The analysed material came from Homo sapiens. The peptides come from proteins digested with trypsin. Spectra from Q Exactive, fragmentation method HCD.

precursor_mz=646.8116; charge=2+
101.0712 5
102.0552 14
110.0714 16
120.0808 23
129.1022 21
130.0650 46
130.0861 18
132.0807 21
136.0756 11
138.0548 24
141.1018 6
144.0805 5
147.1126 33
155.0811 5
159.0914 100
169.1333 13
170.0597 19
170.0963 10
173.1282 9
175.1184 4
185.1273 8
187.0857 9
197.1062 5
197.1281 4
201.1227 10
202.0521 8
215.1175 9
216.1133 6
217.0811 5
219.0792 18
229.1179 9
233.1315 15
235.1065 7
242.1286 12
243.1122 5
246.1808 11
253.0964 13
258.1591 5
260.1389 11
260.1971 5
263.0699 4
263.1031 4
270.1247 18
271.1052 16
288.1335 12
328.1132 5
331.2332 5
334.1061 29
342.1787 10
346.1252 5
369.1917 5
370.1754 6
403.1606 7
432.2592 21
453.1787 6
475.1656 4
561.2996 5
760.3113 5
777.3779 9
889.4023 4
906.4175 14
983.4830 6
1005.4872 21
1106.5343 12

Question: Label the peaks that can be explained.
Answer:
147.1126,y(1) +K
246.1808,y(2) +V
432.2592,y(3) +W
561.2996,y(4) +E
777.3779,y(6) +ES
906.4175,y(7) +E
1005.4872,y(8) +V
1106.5343,y(9) +T
288.1335,b(2) +WT
129.1022,y(1)-H2O
130.0861,y(1)-NH3
270.1247,b(2)-H2O
369.1917,b(3)-H2O
260.1389,a(2)
328.1132,internal-EES-H2O
346.1252,internal-EES
403.1606,internal-SEW
475.1656,internal-EESE
102.0552,E immonium
159.0914,W immonium

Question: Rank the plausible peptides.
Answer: {"WTVEESEWVK": 0.99}